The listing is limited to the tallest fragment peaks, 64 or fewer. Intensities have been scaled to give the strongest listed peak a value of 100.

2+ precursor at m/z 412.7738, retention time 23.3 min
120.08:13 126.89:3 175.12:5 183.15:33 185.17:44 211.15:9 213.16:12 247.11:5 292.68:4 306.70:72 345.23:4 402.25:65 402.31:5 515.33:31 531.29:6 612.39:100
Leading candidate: VLPIGGLR
Conf.: 99%
Alternative assignments: none
Calculated mass: 823.5280 Da | Intensity explained: 90% | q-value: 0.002 | Neutral mass: 823.533 Da
Peak identities:
* 175.12 = y1
* 183.15 = int. LP-CO
* 185.17 = a2
* 211.15 = int. LP
* 213.16 = b2
* 306.70 = y6(2+)
* 402.25 = y4
* 515.33 = y5
* 612.39 = y6

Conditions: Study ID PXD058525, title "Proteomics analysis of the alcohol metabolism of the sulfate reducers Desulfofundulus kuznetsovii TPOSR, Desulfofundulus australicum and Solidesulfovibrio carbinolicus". The protease here was trypsin. MS/MS on Orbitrap Exploris 480, fragmentation by HCD.